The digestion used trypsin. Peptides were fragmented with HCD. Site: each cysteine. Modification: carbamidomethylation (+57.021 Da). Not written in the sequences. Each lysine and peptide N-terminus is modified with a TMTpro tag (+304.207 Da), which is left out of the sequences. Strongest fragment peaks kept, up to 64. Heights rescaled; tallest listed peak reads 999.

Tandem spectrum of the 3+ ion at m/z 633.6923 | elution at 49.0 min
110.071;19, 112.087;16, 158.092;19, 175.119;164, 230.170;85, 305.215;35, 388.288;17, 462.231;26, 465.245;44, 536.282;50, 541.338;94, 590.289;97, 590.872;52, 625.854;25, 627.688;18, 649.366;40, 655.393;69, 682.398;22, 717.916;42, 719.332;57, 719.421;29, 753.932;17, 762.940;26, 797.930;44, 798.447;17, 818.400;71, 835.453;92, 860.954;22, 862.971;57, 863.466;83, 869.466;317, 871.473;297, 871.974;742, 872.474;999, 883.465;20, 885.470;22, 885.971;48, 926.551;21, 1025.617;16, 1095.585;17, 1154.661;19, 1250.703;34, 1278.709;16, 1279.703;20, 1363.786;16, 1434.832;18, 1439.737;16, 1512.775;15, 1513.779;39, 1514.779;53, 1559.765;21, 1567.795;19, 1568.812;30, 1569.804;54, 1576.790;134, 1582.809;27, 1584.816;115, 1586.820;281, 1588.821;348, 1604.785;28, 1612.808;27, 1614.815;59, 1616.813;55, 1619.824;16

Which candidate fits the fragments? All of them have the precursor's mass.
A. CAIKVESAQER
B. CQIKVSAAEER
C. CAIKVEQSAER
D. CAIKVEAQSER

C, which is CAIKVEQSAER.

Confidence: 99%
Peak identities: {"175.12": "y1", "590.29": "y5", "541.34": "b4^2", "863.47": "b10^2+i", "818.40": "y7", "655.39": "b6^2", "719.33": "y6", "862.97": "b10^2", "590.87": "b5^2", "536.28": "b2", "465.25": "b1", "717.92": "y10^2", "649.37": "b3", "305.22": "whole tag", "1250.70": "y8", "719.42": "b7^2", "762.94": "b8^2", "462.23": "y4", "625.85": "y8^2", "682.40": "y9^2", "158.09": "y1-NH3", "1434.83": "y10", "627.69": "precursor-H2O^3", "753.93": "b8-H2O^2", "112.09": "immonium R-NH3", "1363.79": "y9"}